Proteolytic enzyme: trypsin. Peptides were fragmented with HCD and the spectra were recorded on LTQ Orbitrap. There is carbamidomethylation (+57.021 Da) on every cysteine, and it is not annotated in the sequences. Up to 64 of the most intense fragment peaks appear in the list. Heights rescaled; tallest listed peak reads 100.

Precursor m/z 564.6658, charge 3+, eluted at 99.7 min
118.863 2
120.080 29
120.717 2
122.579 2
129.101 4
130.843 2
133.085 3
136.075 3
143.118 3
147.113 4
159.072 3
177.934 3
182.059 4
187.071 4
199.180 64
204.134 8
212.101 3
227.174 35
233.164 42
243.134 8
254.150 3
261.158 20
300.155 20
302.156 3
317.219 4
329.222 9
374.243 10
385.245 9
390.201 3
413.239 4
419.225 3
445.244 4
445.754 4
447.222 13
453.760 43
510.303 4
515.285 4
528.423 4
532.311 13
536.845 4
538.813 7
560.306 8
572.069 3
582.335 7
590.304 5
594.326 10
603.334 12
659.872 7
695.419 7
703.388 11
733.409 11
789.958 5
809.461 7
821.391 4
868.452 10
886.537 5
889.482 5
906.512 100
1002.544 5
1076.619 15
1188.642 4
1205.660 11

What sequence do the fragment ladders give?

The precursor has m/z 564.6658 and charge 3+, which gives a neutral mass of 1690.976 Da.

The y series is read from the C-terminus and starts from water plus a proton (19.018):
y1 147.113: +128.095 = K
y2 204.134: +57.021 = G
y3 317.219: +113.085 = L/I
y5 582.335: +265.116 = possibly H + Q (order not shown)
y6 695.419: +113.084 = L/I
y7 809.461: +114.042 = N
y8 906.512: +97.051 = P
y10 1076.619: +170.107 = possibly A + V, or G + L/I (order not shown)
y11 1205.660: +129.041 = E
Gap from the last y ion to MH+: 486.32 = an unassigned stretch

b ions in order from the N-terminus, measured from a proton (1.007):
b2 227.174: +226.167 = maybe L/I + L/I
b3 374.243: +147.069 = F

From b 374.243, y 1205.660 and the neutral mass: 113.09 = L/I

Together the steps give (226.167 Da)FLE(170.107 Da)PNL(265.116 Da)LGK, with each open stretch written as its mass. Read L as L or I.

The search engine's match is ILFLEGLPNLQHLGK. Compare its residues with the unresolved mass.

Gap 226.167 -> IL (226.168)
Gap 170.107 -> GL (170.106)
Gap 265.116 -> QH (265.117)
Whole peptide: calculated 1690.977 Da, measured 1690.976.

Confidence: 0.99
Peaks accounted for: [(147.113, "y1"), (204.134, "y2"), (317.219, "y3"), (582.335, "y5"), (695.419, "y6"), (809.461, "y7"), (906.512, "y8"), (453.760, "y8^2"), (510.303, "y9^2"), (1076.619, "y10"), (538.813, "y10^2"), (1205.660, "y11"), (603.334, "y11^2"), (659.872, "y12^2"), (733.409, "y13^2"), (789.958, "y14^2"), (227.174, "b2"), (374.243, "b3"), (129.101, "y1-H2O"), (889.482, "y8-NH3"), (445.244, "y8-NH3^2"), (1188.642, "y11-NH3"), (594.326, "y11-H2O^2"), (199.180, "a2"), (187.071, "int. EG"), (212.101, "int. PN"), (233.164, "int. LF-CO"), (243.134, "int. LE"), (261.158, "int. LF"), (300.155, "int. LEG"), (390.201, "int. FLE"), (413.239, "int. LEGL"), (447.222, "int. FLEG"), (590.304, "int. PNLQH"), (703.388, "int. PNLQHL"), (120.080, "imm(F)")]